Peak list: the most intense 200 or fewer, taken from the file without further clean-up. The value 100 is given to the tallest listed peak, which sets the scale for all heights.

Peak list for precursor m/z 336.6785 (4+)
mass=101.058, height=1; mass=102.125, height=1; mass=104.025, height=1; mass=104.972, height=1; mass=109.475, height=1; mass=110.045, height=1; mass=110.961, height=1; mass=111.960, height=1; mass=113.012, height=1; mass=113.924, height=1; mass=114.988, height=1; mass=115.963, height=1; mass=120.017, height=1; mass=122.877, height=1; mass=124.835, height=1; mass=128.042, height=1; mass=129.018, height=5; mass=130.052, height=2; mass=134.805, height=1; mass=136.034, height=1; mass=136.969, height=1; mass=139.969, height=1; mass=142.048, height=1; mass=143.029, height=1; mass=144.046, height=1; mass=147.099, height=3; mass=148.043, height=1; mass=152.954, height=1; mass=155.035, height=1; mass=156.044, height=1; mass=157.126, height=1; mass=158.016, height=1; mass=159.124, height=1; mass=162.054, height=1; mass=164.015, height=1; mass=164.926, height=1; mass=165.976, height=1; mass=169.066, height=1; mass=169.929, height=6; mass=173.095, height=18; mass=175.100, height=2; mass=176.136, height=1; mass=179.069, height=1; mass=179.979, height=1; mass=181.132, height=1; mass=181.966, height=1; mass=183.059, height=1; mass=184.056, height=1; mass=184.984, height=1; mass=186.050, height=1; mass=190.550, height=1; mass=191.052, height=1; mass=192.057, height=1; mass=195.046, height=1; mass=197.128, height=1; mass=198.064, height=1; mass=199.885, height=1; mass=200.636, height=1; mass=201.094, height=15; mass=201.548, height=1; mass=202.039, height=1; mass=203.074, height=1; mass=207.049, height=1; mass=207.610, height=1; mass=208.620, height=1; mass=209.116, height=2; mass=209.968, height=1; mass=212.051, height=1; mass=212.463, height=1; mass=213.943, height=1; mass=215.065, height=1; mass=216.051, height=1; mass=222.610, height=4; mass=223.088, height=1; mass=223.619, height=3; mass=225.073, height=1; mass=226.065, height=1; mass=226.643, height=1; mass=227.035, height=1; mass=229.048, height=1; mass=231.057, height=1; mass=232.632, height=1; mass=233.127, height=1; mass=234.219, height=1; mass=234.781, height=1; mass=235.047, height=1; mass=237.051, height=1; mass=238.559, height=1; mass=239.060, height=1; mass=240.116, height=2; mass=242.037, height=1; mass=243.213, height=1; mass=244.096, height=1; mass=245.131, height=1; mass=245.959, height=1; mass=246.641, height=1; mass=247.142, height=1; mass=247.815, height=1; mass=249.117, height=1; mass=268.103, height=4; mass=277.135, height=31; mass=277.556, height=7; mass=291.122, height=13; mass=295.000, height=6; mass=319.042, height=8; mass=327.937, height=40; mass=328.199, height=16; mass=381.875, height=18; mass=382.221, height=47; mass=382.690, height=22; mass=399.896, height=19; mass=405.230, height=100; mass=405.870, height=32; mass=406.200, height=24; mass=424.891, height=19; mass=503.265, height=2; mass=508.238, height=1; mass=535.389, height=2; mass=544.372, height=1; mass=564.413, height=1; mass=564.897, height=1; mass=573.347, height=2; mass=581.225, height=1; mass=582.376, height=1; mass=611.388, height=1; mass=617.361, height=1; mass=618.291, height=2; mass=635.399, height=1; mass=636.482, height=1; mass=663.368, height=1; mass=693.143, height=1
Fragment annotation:
mz,ion
405.230,y3-NH3
382.221,y6++
424.891,y10+++
173.095,a2
381.875,y9+++
201.094,b2
222.610,b4++
Possible peptides:
1) AERSHANRFQK, probability 90%
Formula: C56H90N22O17 | Calculated mass: 1342.6854 Da | Explained intensity: 43% | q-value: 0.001 | Source protein: Rubrerythrin (BAE27_10425, A0A1E7Z0M3) | Taxon: Acidithiobacillus caldus | Neutral mass: 1342.685 Da | Order not fixed by the main ion series: R3-S4, A6-K11

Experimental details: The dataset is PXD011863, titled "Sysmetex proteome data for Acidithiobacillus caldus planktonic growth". The sample analysed here came from Acidithiobacillus caldus. Part of a biomining project studying planktonic and mineral-attached (biofilm) cells of acidophilic bacteria during chalcopyrite bioleaching, alone or in combinations and inoculation orders. This dataset holds proteomes of planktonic Acidithiobacillus caldus cells. Recorded for this sample: material: planktonic cells. Digested with trypsin. What were the spectra measured on? LTQ Orbitrap Elite. The peak lists were processed by MaxQuant, which moves fragments of known charge to their 1+ m/z.